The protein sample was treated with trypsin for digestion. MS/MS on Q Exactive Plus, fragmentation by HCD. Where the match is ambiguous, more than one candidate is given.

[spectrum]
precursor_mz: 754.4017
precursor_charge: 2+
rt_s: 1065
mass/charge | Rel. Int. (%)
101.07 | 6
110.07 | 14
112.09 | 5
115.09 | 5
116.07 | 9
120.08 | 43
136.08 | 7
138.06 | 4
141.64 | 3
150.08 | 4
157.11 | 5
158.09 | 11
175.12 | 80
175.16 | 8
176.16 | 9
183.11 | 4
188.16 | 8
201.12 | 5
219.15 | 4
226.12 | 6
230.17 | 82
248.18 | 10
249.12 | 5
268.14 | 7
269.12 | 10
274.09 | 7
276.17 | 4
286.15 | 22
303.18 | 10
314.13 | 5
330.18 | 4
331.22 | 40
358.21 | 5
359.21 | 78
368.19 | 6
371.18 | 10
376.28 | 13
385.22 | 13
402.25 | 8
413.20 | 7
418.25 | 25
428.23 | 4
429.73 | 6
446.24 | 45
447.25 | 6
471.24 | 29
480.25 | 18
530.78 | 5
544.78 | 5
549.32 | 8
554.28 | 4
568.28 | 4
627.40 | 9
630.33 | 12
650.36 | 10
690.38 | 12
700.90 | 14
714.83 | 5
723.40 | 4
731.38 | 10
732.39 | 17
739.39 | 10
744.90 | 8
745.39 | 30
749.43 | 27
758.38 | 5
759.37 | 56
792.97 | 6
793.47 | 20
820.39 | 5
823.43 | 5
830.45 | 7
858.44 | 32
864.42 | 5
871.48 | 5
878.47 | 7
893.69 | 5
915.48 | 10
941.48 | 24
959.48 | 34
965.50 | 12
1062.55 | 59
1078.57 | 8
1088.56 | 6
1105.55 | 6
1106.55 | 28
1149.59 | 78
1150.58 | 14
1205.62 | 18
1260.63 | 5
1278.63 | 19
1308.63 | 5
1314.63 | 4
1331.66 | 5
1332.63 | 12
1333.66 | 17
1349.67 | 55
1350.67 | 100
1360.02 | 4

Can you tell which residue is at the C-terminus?
Arginine, written R.

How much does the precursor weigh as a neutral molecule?
First m/z − 1.00728, then × 2: 1506.789 Da.

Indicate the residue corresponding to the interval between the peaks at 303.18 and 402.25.
The peaks are 99.07 apart, matching valine (V) with residue mass 99.07.

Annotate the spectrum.
y1 +R: 175.12
y2 +Q: 303.18
y3 +V: 402.25
y4 +F: 549.32
y5 +T: 650.36
y6 +V: 749.43
y7 +E: 878.47
y8 +S: 965.50
y9 +P: 1062.55
y10 +S: 1149.59
b1 +[TMT6plex]-E: 359.21
b2 +S: 446.24
b4 +PS: 630.33
b5 +E: 759.37
b6 +V: 858.44
b7 +T: 959.48
b8 +F: 1106.55
b9 +V: 1205.62
y1-18: 157.11
y1-17: 158.09
y2-17: 286.15
y3-17: 385.22
b2-18: 428.23
b7-18: 941.48
b8-18: 1088.56
a1: 331.22
a2: 418.25
a5: 731.38
a6: 830.45
precursor-18(2+): 745.39
int. VT-18: 183.11
int. VT: 201.12
int. TF: 249.12
int. PSE: 314.13
int. PSEV: 413.20
imm. Q: 101.07
imm. R-17: 112.09
imm. F: 120.08
tag ion: 230.17

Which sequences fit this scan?
[TMT6plex]-ESPSEVTFVQR (almost certain)

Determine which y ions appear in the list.
y1, y2, y3, y4, y5, y6, y7, y8, y9 and y10.

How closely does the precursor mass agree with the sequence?
Against the calculated m/z of 754.4013, the error is +0.5 ppm.